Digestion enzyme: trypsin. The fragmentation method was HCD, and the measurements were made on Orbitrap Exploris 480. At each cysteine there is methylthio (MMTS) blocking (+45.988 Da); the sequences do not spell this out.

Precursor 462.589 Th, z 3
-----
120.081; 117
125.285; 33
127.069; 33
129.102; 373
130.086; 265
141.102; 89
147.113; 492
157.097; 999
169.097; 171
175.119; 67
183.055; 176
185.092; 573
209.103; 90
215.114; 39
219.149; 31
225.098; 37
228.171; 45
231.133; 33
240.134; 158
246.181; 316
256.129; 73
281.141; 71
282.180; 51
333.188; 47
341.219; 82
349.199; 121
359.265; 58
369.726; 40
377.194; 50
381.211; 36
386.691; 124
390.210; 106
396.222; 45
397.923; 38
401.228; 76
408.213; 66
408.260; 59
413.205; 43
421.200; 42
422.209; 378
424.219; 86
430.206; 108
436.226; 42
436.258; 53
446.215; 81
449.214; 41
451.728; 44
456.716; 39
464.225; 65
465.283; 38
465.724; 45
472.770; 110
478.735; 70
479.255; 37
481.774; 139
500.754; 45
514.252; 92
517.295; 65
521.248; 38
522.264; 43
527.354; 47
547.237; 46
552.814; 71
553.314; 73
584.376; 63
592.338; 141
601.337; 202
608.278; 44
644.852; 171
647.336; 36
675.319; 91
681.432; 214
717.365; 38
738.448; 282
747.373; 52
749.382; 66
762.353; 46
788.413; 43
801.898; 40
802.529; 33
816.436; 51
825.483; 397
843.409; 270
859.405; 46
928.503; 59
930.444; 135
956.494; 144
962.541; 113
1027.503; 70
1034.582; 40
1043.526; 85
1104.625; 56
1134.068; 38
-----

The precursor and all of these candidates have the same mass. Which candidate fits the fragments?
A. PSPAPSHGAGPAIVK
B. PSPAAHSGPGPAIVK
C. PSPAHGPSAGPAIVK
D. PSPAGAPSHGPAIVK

The answer is B.

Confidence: firm, 99%
Identified fragments:
  157.10 a2
  185.09 b2
  147.11 y1
  825.48 y9
  129.10 y1-H2O
  246.18 y2
  738.45 y8
  130.09 y1-NH3
  681.43 y7
  601.34 y13(2+)
  644.85 y14(2+)
  169.10 int. PA
  240.13 int. PAA
  592.34 y13-H2O(2+)
  481.77 y10(2+)
  962.54 y10
  472.77 y10-H2O(2+)
  430.21 b10(2+)
  514.25 b12(2+)
  209.10 int. AH
  141.10 int. PA-CO
  424.22 b5
  341.22 y7(2+)
  401.23 y13(3+)
  553.31 y12(2+) 13C
  256.13 int. SPA
  552.81 y12(2+)
  281.14 b6(2+)
  1027.50 b12
  478.74 b11(2+)
  464.23 int. PAAHS
  517.30 y11(2+)
  584.38 y6
  359.27 y3
  1104.63 y12
  436.26 int. PGPAI
  282.18 int. PAI
  377.19 int. PAAH
  527.35 y5
  859.41 b10
  396.22 a5
  228.17 y2-H2O
  421.20 b10-H2O(2+)
  369.73 y8(2+)
  521.25 int. PAAHSG
  225.10 int. HS